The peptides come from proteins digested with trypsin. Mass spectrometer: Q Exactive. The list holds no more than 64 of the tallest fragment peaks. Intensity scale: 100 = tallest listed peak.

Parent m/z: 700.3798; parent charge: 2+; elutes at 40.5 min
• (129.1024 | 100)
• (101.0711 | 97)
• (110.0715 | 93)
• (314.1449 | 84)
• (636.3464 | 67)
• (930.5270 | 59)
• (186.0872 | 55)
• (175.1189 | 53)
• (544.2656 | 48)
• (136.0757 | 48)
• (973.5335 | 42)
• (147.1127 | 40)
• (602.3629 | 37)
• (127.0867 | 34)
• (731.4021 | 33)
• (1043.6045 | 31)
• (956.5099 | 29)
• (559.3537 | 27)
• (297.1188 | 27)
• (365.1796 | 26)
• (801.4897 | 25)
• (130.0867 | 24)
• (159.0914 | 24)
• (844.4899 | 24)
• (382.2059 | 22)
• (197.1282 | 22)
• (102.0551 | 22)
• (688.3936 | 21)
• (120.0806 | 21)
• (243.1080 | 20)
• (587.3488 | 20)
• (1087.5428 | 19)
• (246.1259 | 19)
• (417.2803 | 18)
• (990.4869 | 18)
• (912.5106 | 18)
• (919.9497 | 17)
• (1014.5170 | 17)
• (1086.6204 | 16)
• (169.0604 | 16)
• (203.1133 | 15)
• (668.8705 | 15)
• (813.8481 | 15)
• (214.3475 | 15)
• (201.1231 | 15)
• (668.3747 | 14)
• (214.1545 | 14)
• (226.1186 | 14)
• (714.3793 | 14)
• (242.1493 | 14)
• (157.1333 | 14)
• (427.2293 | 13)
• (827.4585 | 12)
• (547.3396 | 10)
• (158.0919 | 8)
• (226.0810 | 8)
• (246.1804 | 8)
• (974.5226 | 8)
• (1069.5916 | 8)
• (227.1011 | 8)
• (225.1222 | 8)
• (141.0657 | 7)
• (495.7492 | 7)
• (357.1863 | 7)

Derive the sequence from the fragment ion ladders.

For precursor m/z 700.3798 and charge 2+: neutral mass 1398.745 Da.

Take water plus a proton (19.018) as the start and read the y series from the C-terminus:
y1 147.1127: +128.0949 = K
y2 246.1804: +99.0677 = V
y3 417.2803: +171.0999 = K(+43.01)
y5 602.3629: +185.0826 = a mass that would fit A + N, or G + Q
y6 731.4021: +129.0392 = E
y7 844.4899: +113.0878 = L/I
y8 973.5335: +129.0436 = E
y9 1086.6204: +113.0869 = L/I
From the end of the y ladder to the whole peptide (MH+): 313.13 = an open gap

Series: b; read from: N-terminus; start: a proton (1.007):
b2 186.0872: +185.0799 = a mass that would fit A + N, or G + Q
b3 314.1449: +128.0577 = Q
b4 427.2293: +113.0844 = L/I

Reading, N- to C-terminus: <185.0799>QLELE<185.0826>K[Carbamyl]VK (unresolved stretches are given as masses). L = Leu or Ile.

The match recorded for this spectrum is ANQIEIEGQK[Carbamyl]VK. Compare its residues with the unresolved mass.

185.0799: AN, 185.080 by calculation
185.0826: GQ, 185.080 by calculation
Calculated mass 1398.747 Da; observed 1398.745 Da.

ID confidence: high, 90%
Identified fragments: Imm-Q at 101.07; Imm-E at 102.06; y1-H2O at 129.10; y1-NH3 at 130.09; y1 at 147.11; a2 at 158.09; b2-NH3 at 169.06; b2 at 186.09; y2 at 246.18; b3-NH3 at 297.12; b3 at 314.14; GQK[Carbamyl] internal at 357.19; y3 at 417.28; b4 at 427.23; y5 at 602.36; y6-NH3 at 714.38; y6 at 731.40; y7-NH3 at 827.46; y7 at 844.49; y8-NH3 at 956.51; y8 at 973.53; y9-NH3 at 1069.59; y9 at 1086.62